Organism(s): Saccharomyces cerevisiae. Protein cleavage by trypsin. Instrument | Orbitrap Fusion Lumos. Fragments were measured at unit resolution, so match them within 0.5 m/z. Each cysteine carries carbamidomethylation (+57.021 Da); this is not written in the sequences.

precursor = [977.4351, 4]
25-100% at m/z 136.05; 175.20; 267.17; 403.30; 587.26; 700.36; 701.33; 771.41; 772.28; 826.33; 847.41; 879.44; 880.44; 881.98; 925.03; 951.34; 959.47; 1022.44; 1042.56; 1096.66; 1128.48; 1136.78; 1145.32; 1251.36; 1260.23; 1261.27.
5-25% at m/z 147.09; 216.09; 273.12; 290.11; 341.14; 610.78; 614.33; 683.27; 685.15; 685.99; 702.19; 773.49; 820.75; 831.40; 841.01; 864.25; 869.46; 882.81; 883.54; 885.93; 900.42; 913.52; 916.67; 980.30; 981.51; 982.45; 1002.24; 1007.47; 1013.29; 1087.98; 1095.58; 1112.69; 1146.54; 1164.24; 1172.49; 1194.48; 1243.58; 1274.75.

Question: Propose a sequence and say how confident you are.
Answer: VRDNESYSATNNNNLLRPDDNDYNNEALS[Phospho]DIDR
Confidence in the match: 99%
Runners-up: none found

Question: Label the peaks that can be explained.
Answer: 136.05 imm. Y, 175.20 y1, 273.12 y2-NH3, 290.11 y2, 403.30 y3, 587.26 y5-H3PO4, 614.33 b5, 683.27 b6-H2O, 685.15 y5, 700.36 y6-H3PO4, 771.41 y7-H3PO4, 772.28 y7-H3PO4 13C, 864.25 b7, 869.46 y7, 900.42 y8-H3PO4, 951.34 b8, 1022.44 b9, 1087.98 b19++, 1095.58 a10 or y9-NH3, 1112.69 y9, 1128.48 y10-H3PO4, 1145.32 b20++

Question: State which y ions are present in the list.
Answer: y1, y2, y3, y5, y7 and y9.